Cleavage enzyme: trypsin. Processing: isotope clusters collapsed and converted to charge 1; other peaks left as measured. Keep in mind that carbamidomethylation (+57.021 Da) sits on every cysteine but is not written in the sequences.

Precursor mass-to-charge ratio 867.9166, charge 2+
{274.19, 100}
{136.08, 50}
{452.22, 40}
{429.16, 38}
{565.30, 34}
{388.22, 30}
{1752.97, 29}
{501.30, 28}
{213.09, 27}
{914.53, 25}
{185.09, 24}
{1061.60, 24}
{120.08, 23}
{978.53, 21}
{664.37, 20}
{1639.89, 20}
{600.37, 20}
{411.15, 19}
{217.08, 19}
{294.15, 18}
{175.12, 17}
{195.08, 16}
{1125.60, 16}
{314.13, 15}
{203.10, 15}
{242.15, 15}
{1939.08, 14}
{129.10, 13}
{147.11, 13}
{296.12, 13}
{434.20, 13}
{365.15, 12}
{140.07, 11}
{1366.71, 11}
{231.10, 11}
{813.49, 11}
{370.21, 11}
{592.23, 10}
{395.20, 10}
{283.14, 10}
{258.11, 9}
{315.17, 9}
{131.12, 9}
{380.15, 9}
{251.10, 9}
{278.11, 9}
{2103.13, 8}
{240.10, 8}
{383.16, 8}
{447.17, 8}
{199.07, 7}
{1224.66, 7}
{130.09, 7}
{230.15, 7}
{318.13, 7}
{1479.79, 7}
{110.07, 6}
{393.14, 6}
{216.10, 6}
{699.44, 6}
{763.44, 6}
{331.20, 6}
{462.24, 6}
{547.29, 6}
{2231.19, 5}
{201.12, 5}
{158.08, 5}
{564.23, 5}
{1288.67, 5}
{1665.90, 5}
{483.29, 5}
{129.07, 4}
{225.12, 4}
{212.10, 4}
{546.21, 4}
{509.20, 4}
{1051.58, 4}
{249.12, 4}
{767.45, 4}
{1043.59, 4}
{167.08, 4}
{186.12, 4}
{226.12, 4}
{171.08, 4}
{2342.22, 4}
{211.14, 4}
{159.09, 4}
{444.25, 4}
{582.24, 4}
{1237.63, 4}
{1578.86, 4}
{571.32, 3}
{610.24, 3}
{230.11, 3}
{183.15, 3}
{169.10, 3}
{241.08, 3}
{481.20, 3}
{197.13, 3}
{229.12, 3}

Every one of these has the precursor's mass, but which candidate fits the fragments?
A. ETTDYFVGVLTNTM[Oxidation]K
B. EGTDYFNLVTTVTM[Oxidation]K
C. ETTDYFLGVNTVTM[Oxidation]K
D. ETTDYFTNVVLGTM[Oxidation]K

Choice D (ETTDYFTNVVLGTM[Oxidation]K). Totals of matched b and y ions: 9 for A, 3 for B, 9 for C and 13 for D.

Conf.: confident
Assignments:
147.11	y(1)
294.15	y(2)
395.20	y(3)
452.22	y(4)
565.30	y(5)
664.37	y(6)
763.44	y(7)
978.53	y(9)
1125.60	y(10)
1288.67	y(11)
231.10	b(2)
447.17	b(4)
610.24	b(5)
129.10	y(1)-H2O
130.09	y(1)-NH3
230.15	y(2)-CH4SO
331.20	y(3)-CH4SO
388.22	y(4)-CH4SO
434.20	y(4)-H2O
501.30	y(5)-CH4SO
547.29	y(5)-H2O
600.37	y(6)-CH4SO
699.44	y(7)-CH4SO
813.49	y(8)-CH4SO
914.53	y(9)-CH4SO
1061.60	y(10)-CH4SO
1224.66	y(11)-CH4SO
213.09	b(2)-H2O
314.13	b(3)-H2O
429.16	b(4)-H2O
592.23	b(5)-H2O
203.10	a(2)
582.24	a(5)
315.17	internal TNV
318.13	internal TTD
380.15	internal TDY
462.24	internal FTNV
120.08	immonium F
136.08	immonium Y